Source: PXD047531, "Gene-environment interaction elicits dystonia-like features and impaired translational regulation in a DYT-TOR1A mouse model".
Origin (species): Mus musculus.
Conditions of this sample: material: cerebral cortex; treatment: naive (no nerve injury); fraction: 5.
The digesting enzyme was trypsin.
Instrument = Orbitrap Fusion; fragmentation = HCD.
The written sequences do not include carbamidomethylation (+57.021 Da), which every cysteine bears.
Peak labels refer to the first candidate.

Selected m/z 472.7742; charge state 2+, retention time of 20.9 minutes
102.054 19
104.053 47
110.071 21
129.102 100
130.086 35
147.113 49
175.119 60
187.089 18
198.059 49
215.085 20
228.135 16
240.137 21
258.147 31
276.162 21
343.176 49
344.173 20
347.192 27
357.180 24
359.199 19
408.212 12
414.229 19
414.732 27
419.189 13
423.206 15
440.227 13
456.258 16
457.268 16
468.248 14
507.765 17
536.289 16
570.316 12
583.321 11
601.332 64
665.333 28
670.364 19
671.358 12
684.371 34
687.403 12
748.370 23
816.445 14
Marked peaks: {"y1 +K": 147.113, "y3 +AE": 347.192, "y6 +NLL": 687.403, "y7 +E": 816.445, "b2 +KE": 258.147, "y1-H2O": 129.102, "y1-NH3": 130.086, "b2-H2O": 240.137, "b4-NH3": 468.248, "int. ENL": 357.180, "imm. E": 102.054}
Assignment: KENLLAEK
Certainty: 98%
Other candidates: none
Elemental formula: C41H73N11O14 | Calculated mass: 943.5338 Da | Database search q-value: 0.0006 | Source protein: Dolichyl-diphosphooligosaccharide--protein glycosyltransferase subunit TUSC3 (Tusc3, Q8BTV1) | Protein's organism: Mus musculus | Precursor neutral mass: 943.534 Da